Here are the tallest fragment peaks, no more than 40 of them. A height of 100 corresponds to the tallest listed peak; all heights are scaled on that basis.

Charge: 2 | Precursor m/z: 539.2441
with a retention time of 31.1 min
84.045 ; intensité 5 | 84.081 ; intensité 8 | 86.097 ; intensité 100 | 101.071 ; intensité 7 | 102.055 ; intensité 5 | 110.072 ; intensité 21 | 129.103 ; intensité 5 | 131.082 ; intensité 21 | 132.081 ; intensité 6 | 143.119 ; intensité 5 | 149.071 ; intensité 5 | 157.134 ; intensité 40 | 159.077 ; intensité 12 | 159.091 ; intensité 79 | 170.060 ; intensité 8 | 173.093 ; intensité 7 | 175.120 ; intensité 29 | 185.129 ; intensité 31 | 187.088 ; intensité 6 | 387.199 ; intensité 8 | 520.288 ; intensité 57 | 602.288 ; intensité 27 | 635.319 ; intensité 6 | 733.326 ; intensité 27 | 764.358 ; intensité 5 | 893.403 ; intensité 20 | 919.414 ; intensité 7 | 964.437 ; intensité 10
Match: SAWMNTPDR, probability 0.99
Modifications: none
Share of listed intensity explained: 37%
Backbone bonds with an ion: 5 of 8
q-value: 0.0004
Neutral mass: 1076.474 Da
Peak annotations: 159.091 imm. W, 175.120 y1, 733.326 y6, 602.288 y5, 131.082 a2, 159.077 b2, 387.199 y3, 919.414 y7
Likely also present: LAEEDPTFR (2+, m/z 539.26): 185.129 b2, 520.288 y4, 635.319 y5, 764.358 y6, 893.403 y7, 964.437 y8

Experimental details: The sample was taken from Microbacterium sp. The sample: strain: HG3. The proteins underwent trypsin digestion. The experiment used Q Exactive HF as its mass spectrometer.